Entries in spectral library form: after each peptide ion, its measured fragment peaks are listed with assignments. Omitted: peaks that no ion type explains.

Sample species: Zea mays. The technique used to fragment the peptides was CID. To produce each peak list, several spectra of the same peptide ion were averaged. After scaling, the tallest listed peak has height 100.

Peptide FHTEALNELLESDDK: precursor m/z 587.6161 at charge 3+
262.134:7 "y2"
285.129:5 "b2"
377.159:4 "y3"
463.198:5 "b8-17^2"
464.191:20 "y4"
471.711:11 "b8^2"
515.217:7 "b4"
568.241:6 "b5-18"
575.221:11 "y5-18"
593.232:64 "y5"
671.339:5 "a6"
681.324:6 "b6-18"
688.303:4 "y6-18"
699.336:34 "b6"
706.314:100 "y6"
813.376:28 "b7"
819.397:35 "y7"
914.423:4 "a8"
924.407:4 "b8-18"
925.396:7 "b8-17"
930.429:4 "y8-18"
942.418:48 "b8"
948.439:12 "y8"
1038.475:5 "b9-17"
1055.499:10 "b9"
1062.485:5 "y9"
How sure: very high

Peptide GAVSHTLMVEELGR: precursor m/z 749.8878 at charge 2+
408.205:21 "y7-18^2"
452.216:46 "b5"
553.265:12 "b6"
583.788:15 "y10-18^2"
592.799:68 "y10^2"
603.301:39 "y5"
627.302:27 "y11-18^2"
636.316:57 "y11^2"
666.346:34 "b7"
685.852:13 "y12^2"
740.870:100 "parent-18^2"
797.393:25 "b8"
833.406:73 "y7"
946.487:75 "y8"
1047.541:81 "y9"
How sure: very high